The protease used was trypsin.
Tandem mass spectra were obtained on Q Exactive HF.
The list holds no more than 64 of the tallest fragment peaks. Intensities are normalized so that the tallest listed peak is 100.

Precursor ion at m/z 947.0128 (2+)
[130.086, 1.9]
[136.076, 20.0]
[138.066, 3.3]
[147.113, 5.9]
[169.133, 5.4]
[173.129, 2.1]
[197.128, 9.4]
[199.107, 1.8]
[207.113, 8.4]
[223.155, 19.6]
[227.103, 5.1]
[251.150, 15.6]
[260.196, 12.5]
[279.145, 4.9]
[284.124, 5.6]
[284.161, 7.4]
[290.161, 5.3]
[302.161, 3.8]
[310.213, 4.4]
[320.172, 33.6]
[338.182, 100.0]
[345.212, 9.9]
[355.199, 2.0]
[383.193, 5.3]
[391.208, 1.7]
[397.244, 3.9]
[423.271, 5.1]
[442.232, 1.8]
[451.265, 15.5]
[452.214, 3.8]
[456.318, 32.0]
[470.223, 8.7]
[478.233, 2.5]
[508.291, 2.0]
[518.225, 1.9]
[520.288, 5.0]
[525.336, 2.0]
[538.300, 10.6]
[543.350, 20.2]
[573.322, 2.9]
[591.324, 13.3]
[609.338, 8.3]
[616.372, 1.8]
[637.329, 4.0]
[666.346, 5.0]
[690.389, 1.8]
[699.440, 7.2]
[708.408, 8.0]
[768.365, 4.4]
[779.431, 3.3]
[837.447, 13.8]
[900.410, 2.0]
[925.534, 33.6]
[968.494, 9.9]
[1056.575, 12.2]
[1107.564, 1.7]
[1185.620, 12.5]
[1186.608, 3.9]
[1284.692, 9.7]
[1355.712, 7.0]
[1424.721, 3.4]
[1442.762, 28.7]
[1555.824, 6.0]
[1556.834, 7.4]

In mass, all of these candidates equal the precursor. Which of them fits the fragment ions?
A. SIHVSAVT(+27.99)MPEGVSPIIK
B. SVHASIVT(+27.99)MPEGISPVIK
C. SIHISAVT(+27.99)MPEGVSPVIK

Answer: C, SIHISAVT(+27.99)MPEGVSPVIK.

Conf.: 0.90
Matched peaks: 338.18 [b3+] | 320.17 [b3-H2O+] | 925.53 [y9+] | 456.32 [y4+] | 1442.76 [y14+] | 543.35 [y5+] | 223.16 [int(IH-CO)] | 251.15 [int(IH)] | 451.27 [b4+] | 837.45 [b8+] | 591.32 [b6-H2O+] | 260.20 [y2+] | 1185.62 [y11+] | 1056.58 [y10+] | 538.30 [b5+] | 968.49 [b9+] | 1284.69 [y12+] | 197.13 [int(PV)] | 470.22 [int(PEGVS)] | 609.34 [b6+] | 708.41 [b7+] | 284.16 [int(VSP)] | 1556.83 [y15+ M+1] | 699.44 [y7+] | 1355.71 [y13+] | 1555.82 [y15+] | 147.11 [y1+] | 284.12 [int(PEG)] | 169.13 [int(PV-CO)] | 383.19 [int(PEGV)] | 423.27 [a4+] | 227.10 [int(PE)] | 520.29 [b5-H2O+] | 310.21 [int(PVI)] | 397.24 [int(SPVI)] | 173.13 [a2+] | 525.34 [y5-H2O+] | 130.09 [y1-NH3+] | 690.39 [b7-H2O+] | 199.11 [int(PE-CO)]